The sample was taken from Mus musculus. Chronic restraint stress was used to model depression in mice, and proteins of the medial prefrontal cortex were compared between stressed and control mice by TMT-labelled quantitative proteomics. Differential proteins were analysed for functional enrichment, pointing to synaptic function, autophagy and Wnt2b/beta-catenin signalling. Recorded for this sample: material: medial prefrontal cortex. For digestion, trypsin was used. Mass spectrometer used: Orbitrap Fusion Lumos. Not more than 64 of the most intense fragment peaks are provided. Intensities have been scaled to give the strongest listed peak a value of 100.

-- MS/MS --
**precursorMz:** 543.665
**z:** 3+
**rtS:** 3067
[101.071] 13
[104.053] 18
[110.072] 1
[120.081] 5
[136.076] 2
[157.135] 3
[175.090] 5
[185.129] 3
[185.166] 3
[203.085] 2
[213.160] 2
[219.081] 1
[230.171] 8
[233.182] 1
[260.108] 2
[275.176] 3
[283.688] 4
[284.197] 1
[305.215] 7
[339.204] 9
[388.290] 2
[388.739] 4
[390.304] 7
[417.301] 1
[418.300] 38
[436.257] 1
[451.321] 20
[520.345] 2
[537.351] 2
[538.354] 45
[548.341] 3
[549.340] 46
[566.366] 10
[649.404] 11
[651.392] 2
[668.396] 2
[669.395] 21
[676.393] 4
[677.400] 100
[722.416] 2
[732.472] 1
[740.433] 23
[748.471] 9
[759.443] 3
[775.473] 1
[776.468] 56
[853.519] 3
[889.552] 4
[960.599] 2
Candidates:
- (tmtpro)-IMQVIAMSK(tmtpro) (confident)
Calculated monoisotopic mass: 1627.9651 Da
Bond coverage: 8 of 8
Protein: Phospholipid phosphatase-related protein type 4 (Plppr4, Q7TME0)
Position in protein: 578-586
Taxon: Mus musculus
Measured neutral mass: 1627.973 Da
Fragment assignments: [(677.400, "b_3"), (776.468, "b_4"), (549.340, "b_2"), (538.354, "y_2"), (418.300, "b_1"), (740.433, "y_4"), (669.395, "y_3"), (451.321, "y_1"), (104.053, "immonium M"), (101.071, "immonium Q"), (649.404, "a_3"), (748.471, "a_4"), (390.304, "a_1"), (305.215, "intact tag"), (175.090, "int. AM-CO"), (889.552, "b_5"), (853.519, "y_5"), (185.129, "int. IA"), (185.166, "int. VI-CO"), (759.443, "b_4-NH3"), (157.135, "int. IA-CO"), (260.108, "int. MQ"), (960.599, "b_6"), (722.416, "y_4-H2O"), (203.085, "int. AM"), (520.345, "y_2-H2O"), (213.160, "int. VI"), (284.197, "int. VIA"), (219.081, "int. MS")]